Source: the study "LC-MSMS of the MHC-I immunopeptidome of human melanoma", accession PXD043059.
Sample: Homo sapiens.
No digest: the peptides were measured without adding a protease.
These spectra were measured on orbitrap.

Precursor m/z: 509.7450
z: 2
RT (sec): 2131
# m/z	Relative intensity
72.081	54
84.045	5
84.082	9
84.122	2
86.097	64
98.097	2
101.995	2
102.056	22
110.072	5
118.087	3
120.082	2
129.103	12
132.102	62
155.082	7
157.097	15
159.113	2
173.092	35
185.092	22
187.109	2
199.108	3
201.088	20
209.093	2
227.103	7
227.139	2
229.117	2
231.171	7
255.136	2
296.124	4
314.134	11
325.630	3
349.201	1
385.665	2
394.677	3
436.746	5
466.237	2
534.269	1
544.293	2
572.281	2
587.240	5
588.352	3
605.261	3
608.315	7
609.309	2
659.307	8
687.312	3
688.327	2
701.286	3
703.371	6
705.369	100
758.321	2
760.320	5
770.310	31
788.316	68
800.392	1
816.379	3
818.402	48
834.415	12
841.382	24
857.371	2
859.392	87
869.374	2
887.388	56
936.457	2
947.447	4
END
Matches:
#1 AEDDRGGSVI (confident, 99%)
Modified residues: none; Formula: C40H67N13O18; Theoretical neutral mass: 1017.4727 Da; Cleavages seen: 8 of 9; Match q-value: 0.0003; From protein: Serine/threonine-protein kinase Nek3 (NEK3, P51956); Species: Homo sapiens; Order not fixed by the main ion series: none
Peaks accounted for:
m/z 72.081: Imm-V
m/z 84.045: Imm-E-H2O
m/z 86.097: Imm-L/I
m/z 102.056: Imm-E
m/z 132.102: y1
m/z 159.113: SV-CO internal
m/z 173.092: a2
m/z 187.109: SV internal
m/z 201.088: b2
m/z 231.171: y2
m/z 587.240: b5
m/z 588.352: y6
m/z 701.286: b7
m/z 703.371: y7
m/z 760.320: a8
m/z 770.310: b8-H2O
m/z 788.316: b8
m/z 800.392: y8-H2O
m/z 818.402: y8
m/z 859.392: a9
m/z 869.374: b9-H2O
m/z 887.388: b9
m/z 947.447: y9
Probable second peptide in the scan: SPEPGQRTF, charge 2, m/z 509.75; its peaks: b2 185.092, b3 314.134, y5 608.315, y6 705.369, y7 834.415